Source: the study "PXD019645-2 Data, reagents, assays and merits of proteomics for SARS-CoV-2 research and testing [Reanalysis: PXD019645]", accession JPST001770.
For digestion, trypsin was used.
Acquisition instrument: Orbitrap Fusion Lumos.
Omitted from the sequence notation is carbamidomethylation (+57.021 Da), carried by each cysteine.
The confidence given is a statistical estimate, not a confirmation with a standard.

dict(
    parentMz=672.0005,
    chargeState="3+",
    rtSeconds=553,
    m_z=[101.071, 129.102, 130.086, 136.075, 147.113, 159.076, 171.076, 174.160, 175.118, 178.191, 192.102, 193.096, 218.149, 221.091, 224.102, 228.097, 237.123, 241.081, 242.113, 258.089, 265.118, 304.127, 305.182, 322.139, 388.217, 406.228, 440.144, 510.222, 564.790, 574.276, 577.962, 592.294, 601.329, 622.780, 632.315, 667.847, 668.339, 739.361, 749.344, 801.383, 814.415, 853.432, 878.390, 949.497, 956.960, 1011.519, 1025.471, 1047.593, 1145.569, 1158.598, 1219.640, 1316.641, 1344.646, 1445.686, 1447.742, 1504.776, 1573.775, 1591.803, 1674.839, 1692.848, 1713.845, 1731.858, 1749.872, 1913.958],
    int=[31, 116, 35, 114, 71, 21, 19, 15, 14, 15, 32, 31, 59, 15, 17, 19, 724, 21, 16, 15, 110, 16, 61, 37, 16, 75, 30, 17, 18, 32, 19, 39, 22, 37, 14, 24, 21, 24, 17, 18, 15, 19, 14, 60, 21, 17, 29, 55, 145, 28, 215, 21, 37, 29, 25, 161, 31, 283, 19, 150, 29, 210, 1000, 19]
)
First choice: TYGTSGLDNRPLFGETSAK (almost certain)
PTMs: none | Chemical formula: C87H136N24O31 | Calculated mass: 2012.9803 Da | Precursor error: -0.3 ppm | Matched intensity: 80% | Cleavages seen: 13 of 18 | Neutral mass: 2012.980 Da | Order taken from the database: T1-Y2, L7-D8, N9-R10, P11-L12, G14-E15
Identified fragments: 147.113 -> y1; 218.149 -> y2; 305.182 -> y3; 406.228 -> y4; 592.294 -> y6; 739.361 -> y7; 949.497 -> y9; 1219.640 -> y11; 1447.742 -> y13; 1504.776 -> y14; 1591.803 -> y15; 1692.848 -> y16; 1749.872 -> y17; 265.118 -> b2; 322.139 -> b3; 510.222 -> b5; 129.102 -> y1-H2O; 130.086 -> y1-NH3; 388.217 -> y4-H2O; 574.276 -> y6-H2O; 1674.839 -> y16-H2O; 1731.858 -> y17-H2O; 304.127 -> b3-H2O; 237.123 -> a2; 159.076 -> internal GT; 193.096 -> internal YG-CO; 221.091 -> internal YG; 136.075 -> Imm-Y